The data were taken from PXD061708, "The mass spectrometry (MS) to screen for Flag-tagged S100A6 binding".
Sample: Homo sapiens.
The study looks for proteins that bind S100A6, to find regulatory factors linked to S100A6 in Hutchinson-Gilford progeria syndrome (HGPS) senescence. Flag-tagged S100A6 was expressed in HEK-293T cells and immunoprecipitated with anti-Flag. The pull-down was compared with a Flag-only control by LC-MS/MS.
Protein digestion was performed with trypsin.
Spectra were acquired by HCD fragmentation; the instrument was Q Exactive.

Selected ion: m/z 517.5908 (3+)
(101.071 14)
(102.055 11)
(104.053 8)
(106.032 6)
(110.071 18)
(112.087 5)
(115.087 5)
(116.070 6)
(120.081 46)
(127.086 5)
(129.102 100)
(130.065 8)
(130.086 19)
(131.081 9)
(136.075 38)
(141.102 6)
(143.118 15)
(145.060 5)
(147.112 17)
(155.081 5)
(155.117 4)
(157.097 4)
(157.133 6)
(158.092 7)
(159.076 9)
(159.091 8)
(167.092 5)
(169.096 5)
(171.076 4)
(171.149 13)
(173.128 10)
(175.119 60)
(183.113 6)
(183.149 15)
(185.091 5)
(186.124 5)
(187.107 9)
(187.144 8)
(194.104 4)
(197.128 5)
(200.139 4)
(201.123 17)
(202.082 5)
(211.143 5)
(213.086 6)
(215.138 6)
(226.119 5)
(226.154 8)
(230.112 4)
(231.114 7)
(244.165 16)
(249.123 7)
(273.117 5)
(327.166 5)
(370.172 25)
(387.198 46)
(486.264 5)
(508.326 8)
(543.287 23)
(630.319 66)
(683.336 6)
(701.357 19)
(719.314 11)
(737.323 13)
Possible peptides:
1) IYQMSNLASGVPDR [50%]
2) LYQMSNLASGVPDR [50%]
Precursor neutral mass: 1549.751 Da
Ions assigned for the leading candidate:
175.119  y1
387.198  y3
194.104  y3^2+
486.264  y4
543.287  y5
630.319  y6
701.357  y7
737.323  b6
158.092  y1-NH3
273.117  y2-NH3
370.172  y3-NH3
719.314  b6-H2O
101.071  Imm-Q
104.053  Imm-M
112.087  Imm-R-NH3
136.075  Imm-Y